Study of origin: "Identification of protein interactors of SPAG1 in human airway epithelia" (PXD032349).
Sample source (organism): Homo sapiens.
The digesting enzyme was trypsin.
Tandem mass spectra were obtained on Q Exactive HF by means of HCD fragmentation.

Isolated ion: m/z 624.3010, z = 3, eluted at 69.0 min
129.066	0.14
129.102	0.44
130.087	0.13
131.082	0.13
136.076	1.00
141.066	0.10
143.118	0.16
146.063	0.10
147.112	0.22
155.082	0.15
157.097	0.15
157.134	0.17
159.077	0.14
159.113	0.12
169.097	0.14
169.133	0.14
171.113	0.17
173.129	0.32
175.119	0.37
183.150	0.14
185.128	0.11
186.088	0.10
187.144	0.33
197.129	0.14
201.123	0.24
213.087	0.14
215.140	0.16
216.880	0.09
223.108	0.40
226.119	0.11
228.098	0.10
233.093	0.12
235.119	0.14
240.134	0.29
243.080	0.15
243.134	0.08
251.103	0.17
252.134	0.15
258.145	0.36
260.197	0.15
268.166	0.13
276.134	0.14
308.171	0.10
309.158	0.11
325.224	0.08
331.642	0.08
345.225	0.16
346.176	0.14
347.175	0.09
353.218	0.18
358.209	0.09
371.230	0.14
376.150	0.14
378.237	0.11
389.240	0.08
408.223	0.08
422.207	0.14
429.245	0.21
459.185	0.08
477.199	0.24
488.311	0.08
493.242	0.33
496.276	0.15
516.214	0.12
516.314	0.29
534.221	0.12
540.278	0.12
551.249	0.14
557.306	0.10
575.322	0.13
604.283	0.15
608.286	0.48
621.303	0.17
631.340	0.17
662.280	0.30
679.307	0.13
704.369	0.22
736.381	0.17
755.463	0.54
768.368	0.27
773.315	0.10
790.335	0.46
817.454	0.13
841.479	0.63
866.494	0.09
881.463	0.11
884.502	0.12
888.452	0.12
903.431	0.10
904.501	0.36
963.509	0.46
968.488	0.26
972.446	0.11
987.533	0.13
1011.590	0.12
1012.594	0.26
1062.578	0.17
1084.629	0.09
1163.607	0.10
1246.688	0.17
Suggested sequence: DPYTGQQISLFQAM[+15.9949]QK, highly likely, 90%
Chemical formula: C82H127N21O27S | Calculated mass: 1869.8931 Da | Order taken from the database: D1-P2, M14-Q15
Fragment assignments: 136.08 is immonium Y, 790.34 is b7+, 129.10 is y1-H2O+, 258.15 is y2-NH3+, 493.24 is y4+, 662.28 is b6+, 768.37 is y6+, 968.49 is y8+, 477.20 is b4+, 704.37 is y6-CH4SO+, 147.11 is y1+, 429.25 is y4-CH4SO+, 621.30 is y5+, 604.28 is y5-NH3+, 376.15 is b3+, 422.21 is y3+, 213.09 is b2+, 130.09 is y1-NH3+, 817.45 is y7-CH4SO+, 516.21 is b5-H2O+, 534.22 is b5+, 881.46 is y7+, 972.45 is b9-H2O+, 557.31 is y5-CH4SO+, 773.32 is b7-NH3+, 358.21 is y3-CH4SO+, 459.19 is b4-H2O+
Further peaks fit a co-eluting peptide: YSLEPVAVELK (2+, m/z 624.35): 251.10 is b2+, 260.20 is y2+, 389.24 is y3+, 488.31 is y4+, 755.46 is y7+, 1084.63 is y10+